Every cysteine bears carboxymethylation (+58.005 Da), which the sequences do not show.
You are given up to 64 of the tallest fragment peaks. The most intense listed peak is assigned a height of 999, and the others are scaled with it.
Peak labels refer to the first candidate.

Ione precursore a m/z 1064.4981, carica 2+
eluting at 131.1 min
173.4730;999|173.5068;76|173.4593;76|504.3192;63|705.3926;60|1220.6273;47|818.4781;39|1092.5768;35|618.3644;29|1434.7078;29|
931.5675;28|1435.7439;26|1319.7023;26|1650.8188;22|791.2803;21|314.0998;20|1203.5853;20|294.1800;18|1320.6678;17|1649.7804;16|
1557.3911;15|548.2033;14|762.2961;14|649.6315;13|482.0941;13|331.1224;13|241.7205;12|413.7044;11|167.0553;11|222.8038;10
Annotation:
294.1800: y2
504.3192: y4
618.3644: y5
705.3926: y6
818.4781: y7
931.5675: y8
1092.5768: y9
1220.6273: y10
1319.7023: y11
1434.7078: y12
1203.5853: y10-17
314.0998: b3-18
548.2033: b5-18
791.2803: b7-18
331.1224: internal-SQD
Match: ESDFSQDVQCIISNPLFK
Match confidence: high
Not ruled out: n/a
Chemical formula: C93H142N22O33S
Mass error: -0.7 ppm
Backbone bonds with an ion: 10 of 17
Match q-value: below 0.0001
Precursor neutral mass: 2126.982 Da
Residues whose order the peaks leave open: E1-Q6, P15-L16, F17-K18

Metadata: The sample derives from Sus scrofa. The sample: material: vocal fold; treatment: decellularized. Protein cleavage by trypsin. Measured on Orbitrap Fusion.